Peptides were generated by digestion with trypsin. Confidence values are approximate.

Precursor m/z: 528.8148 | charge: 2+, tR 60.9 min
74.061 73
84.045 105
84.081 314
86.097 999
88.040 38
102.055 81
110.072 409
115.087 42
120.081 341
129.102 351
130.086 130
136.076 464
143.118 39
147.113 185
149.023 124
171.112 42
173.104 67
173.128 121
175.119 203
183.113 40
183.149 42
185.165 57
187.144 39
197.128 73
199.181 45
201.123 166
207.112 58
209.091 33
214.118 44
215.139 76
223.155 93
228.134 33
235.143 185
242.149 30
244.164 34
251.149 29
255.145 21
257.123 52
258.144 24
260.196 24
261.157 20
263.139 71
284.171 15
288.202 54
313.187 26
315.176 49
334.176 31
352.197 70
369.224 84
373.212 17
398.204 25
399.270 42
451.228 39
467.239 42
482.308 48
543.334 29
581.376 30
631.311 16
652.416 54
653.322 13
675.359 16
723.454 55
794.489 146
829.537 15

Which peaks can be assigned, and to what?
  175.119 y1
  369.224 y3
  482.308 y4
  581.376 y5
  652.416 y6
  723.454 y7
  794.489 y8
  263.139 b2
  334.176 b3
  255.145 y2-NH3
  352.197 y3-NH3
  235.143 a2
  214.118 AAA internal
  242.149 VAA internal
  313.187 VAAA internal
  86.097 imm L/I
  136.076 imm Y

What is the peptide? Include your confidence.
* YVAAAVIPPR - confident, 99%

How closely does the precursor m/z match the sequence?
The mass error is +2.2 ppm, as the calculated m/z is 528.8137.

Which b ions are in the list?
b2 and b3.

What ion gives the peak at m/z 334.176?
That peak, m/z 334.176, is b3: the first 3 residues (YVA), charge 1+.